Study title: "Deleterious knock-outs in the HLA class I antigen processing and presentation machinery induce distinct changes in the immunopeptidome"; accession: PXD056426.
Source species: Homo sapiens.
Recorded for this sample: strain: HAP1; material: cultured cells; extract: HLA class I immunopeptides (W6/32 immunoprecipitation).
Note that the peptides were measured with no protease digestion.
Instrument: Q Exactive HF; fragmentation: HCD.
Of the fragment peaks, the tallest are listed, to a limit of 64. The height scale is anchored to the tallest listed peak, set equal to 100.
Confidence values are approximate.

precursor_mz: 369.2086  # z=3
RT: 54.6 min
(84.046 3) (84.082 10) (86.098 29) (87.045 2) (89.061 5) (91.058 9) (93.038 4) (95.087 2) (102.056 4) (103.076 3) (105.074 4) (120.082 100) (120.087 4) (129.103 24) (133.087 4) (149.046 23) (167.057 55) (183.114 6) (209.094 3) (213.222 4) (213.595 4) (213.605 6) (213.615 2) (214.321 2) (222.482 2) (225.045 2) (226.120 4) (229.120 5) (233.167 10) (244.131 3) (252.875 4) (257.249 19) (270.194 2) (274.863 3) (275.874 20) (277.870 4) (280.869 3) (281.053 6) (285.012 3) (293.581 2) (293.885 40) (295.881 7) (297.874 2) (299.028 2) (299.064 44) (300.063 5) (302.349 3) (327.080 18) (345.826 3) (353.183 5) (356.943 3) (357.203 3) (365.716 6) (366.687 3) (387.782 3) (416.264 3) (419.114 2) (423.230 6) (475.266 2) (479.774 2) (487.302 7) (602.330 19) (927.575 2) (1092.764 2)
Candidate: FLDKDAQRL
Confidence in the match: firm, 99%
Mods: none
Formula: C49H80N14O15
Error: +10.1 ppm
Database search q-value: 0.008
Source protein: Remodeling and spacing factor 1 (RSF1, Q96T23)
Ions assigned:
mz,ion
84.046,immonium Q-NH3
84.082,immonium K-NH3
86.098,immonium L/I
120.082,immonium F
233.167,a2
244.131,b4-NH3++
270.194,y2-H2O
357.203,y6-NH3++
365.716,y6++
416.264,y3
423.230,y7++
479.774,y8++
487.302,y4
602.330,y5